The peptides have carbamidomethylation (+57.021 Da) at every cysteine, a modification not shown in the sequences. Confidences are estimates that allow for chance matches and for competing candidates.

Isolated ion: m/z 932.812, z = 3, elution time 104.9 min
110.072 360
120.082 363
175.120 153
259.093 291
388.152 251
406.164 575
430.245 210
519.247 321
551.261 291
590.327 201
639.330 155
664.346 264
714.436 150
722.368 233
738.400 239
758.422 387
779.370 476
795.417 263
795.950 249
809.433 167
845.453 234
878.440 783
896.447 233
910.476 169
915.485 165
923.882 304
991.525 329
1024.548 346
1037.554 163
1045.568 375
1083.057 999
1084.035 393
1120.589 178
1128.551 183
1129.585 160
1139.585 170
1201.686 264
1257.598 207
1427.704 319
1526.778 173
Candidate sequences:
- EEFLIPIYHQVAVQ[Deamidated]FADLHDTPGR (almost certain, 99%)
Formula: C129H190N32O38 | Calculated mass: 2795.3919 Da | Matched intensity: 47%
What each peak is:
175.120: y1
430.245: y4
795.417: y7
1128.551: y10
1257.598: y11
1427.704: y13
1526.778: y14
896.447: y16++
1083.057: y19++
1139.585: y20++
259.093: b2
406.164: b3
519.247: b4
388.152: b3-H2O
639.330: int PIYHQ
738.400: int PIYHQV
110.072: imm(H)
120.082: imm(F)

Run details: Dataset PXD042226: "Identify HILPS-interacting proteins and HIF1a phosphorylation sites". organism=Homo sapiens. Sample conditions: material: RNA pull-down eluate; treatment: bait: biotinylated sense HILPS RNA. The digest was prepared with trypsin. The instrument was Q Exactive, and the fragmentation method was HCD.